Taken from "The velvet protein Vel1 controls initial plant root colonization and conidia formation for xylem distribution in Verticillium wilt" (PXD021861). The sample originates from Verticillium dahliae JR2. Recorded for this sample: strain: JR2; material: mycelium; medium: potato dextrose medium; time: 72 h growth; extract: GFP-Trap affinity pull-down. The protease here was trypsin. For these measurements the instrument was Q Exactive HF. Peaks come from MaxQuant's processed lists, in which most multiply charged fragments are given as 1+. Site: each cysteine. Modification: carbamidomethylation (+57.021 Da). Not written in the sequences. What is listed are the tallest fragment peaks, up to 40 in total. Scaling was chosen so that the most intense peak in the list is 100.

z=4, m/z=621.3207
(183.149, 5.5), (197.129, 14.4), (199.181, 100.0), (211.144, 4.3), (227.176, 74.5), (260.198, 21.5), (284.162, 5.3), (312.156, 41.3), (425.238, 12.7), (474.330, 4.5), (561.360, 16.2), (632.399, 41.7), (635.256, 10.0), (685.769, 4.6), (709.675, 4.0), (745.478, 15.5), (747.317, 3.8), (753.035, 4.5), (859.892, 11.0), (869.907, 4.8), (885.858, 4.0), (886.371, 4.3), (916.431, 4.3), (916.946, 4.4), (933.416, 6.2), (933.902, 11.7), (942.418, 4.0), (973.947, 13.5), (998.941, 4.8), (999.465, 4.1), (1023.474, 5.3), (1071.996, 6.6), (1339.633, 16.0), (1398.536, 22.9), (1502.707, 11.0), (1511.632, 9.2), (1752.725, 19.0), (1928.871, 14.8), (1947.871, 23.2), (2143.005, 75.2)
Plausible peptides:
* ILIPVDLSEYPSNEEIASTLLK + a calcium ion in place of two protons (+37.947 Da) (site open) (highly likely)
Measured neutral mass: 2481.254 Da
Annotated peaks:
mz,ion
260.198,y2+
474.330,y4+
561.360,y5+
632.399,y6+
745.478,y7+
1339.633,y12+
1502.707,y13+
859.892,y15++
916.431,y16++
973.947,y17++
1023.474,y18++
2143.005,y19+
1071.996,y19++
227.176,b2+
1928.871,y17-H2O+
199.181,a2+
183.149,internal IP-CO
197.129,internal PV
211.144,internal IP
312.156,internal PVD
425.238,internal IPVD